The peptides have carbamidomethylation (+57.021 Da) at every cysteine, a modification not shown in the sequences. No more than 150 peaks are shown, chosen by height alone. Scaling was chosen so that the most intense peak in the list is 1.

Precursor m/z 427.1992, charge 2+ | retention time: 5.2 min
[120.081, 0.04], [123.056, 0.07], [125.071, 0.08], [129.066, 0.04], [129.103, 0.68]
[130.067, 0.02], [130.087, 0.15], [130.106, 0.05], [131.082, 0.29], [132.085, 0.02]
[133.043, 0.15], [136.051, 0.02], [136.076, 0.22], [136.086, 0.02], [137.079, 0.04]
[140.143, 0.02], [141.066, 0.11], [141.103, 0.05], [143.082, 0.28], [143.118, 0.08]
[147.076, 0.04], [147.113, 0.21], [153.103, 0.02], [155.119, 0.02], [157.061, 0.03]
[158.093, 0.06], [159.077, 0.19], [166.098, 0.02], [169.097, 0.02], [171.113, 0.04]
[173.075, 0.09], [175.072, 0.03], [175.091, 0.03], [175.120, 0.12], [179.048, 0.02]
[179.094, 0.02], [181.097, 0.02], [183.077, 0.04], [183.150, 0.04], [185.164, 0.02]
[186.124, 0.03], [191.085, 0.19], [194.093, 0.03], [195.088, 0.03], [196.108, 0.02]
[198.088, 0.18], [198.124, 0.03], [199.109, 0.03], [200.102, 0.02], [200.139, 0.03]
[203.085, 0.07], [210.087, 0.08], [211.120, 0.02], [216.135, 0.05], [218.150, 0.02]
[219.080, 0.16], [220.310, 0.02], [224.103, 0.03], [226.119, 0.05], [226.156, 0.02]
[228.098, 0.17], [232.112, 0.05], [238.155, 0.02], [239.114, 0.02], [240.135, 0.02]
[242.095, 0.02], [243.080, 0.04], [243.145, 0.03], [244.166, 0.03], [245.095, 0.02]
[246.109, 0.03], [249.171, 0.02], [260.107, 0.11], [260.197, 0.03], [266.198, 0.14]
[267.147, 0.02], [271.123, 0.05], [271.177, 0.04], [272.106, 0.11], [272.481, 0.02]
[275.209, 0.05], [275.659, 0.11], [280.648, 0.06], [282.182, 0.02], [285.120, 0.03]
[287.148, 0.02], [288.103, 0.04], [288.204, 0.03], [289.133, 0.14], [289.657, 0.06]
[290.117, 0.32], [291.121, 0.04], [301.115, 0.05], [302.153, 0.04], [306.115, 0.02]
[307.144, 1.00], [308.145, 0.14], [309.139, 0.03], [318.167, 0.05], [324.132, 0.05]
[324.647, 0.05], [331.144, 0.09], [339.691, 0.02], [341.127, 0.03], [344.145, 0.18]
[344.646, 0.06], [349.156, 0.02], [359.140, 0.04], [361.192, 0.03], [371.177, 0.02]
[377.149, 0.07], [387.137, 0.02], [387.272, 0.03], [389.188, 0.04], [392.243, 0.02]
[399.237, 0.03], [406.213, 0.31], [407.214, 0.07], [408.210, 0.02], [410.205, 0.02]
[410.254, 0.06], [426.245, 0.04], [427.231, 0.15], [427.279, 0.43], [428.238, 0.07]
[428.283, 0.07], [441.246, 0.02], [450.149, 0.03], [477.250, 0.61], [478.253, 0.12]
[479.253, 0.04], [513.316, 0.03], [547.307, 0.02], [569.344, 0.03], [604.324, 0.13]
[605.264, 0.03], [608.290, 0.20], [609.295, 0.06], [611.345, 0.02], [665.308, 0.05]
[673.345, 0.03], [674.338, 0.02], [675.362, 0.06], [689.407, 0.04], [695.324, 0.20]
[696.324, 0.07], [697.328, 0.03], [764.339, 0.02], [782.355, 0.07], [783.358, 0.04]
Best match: ASSMAVCK (99%)
PTMs: only the fixed ones; Calculated monoisotopic mass: 852.3834 Da; Mass error: +0.6 ppm; Explained intensity: 57%; Bond coverage: 7 of 7; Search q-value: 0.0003; Precursor neutral mass: 852.384 Da; Residues whose order the peaks leave open: none
Peak labels: y1-H2O+ (129.103), y1-NH3+ (130.087), y1-H2O+ isotope (130.106), a2+ (131.082), a2+ isotope (132.085), imm C(cam) (133.043), b2-H2O+ (141.066), AV-CO internal (143.118), SS-CO internal (147.076), y1+ (147.113), SS-H2O internal (157.061), b2+ (159.077), AV internal (171.113), SS internal (175.072), MA-CO internal (175.091), SM-CO internal (191.085), MA internal (203.085), SM internal (219.080), b3-H2O+ (228.098), VC-CO internal (232.112), b3+ (246.109), VC internal (260.107), SSM-H2O internal (288.103), y2-H2O+ (289.133), y2-NH3+ (290.117), y2-NH3+ isotope (291.121), MAV internal (302.153), SSM internal (306.115), y2+ (307.144), y2+ isotope (308.145), AVC internal (331.144), a4+ (349.156), b4-H2O+ (359.140), b4+ (377.149), y3-NH3+ (389.188), y3+ (406.213), y3+ isotope (407.214), y4+ (477.250), y4+ isotope (478.253), y4+ 2nd isotope (479.253), y5+ (608.290), y5+ isotope (609.295), y6+ (695.324), y6+ isotope (696.324), y6+ 2nd isotope (697.328), y7-H2O+ (764.339), y7+ (782.355), y7+ isotope (783.358)

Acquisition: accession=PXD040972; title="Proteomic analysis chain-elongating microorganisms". Sample conditions: organism: Clostridium kluyveri-dominated enrichment culture; material: cell pellet; medium: mineral medium. Proteins were proteolysed with trypsin. Precursors were fragmented using HCD; instrument: Q Exactive.